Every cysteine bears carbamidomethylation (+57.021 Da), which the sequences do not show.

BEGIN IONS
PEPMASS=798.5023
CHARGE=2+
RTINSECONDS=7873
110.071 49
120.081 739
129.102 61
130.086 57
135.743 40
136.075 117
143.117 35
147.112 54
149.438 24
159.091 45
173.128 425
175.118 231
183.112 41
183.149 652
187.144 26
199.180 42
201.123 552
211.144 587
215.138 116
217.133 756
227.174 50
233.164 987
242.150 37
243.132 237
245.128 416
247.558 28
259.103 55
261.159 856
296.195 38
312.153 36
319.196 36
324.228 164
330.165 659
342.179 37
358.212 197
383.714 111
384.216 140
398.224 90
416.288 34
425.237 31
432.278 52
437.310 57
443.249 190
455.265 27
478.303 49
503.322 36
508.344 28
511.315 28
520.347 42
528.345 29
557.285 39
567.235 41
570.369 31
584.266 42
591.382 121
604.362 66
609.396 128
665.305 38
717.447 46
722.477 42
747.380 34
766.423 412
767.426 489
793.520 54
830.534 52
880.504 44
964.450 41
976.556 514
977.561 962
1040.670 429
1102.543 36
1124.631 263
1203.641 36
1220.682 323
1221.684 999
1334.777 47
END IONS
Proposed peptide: SLELLPIILTALATK
Confidence: very high, 99%
Chemical formula: C75H134N16O21
Calculated mass: 1594.9909 Da
Matched intensity: 19%
Backbone bonds with an ion: 11 of 14
Protein: Fanconi anemia group I protein (FANCI, Q9NVI1)
Position in protein: 126-140
Stretches of unproven order: S1-L2, P6-I7, A13-T14
Fragment ions: [(147.112, "y1"), (319.196, "y3"), (432.278, "y4"), (503.322, "y5"), (604.362, "y6"), (717.447, "y7"), (830.534, "y8"), (1040.670, "y10"), (201.123, "b2"), (330.165, "b3"), (443.249, "b4"), (129.102, "y1-H2O"), (130.086, "y1-NH3"), (183.112, "b2-H2O"), (312.153, "b3-H2O"), (425.237, "b4-H2O"), (173.128, "a2")]

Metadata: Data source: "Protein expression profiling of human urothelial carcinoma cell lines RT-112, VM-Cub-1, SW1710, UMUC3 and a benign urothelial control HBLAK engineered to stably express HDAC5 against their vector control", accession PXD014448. The sample material stems from Homo sapiens. Recorded for this sample: strain: VM-CUB-1; material: cultured cells; genotype: empty vector control; health: urothelial carcinoma; medium: DMEM GlutaMAX with 10% fetal calf serum. Proteolysis was carried out with trypsin. The instrument in this experiment was Q Exactive; ions were fragmented by HCD.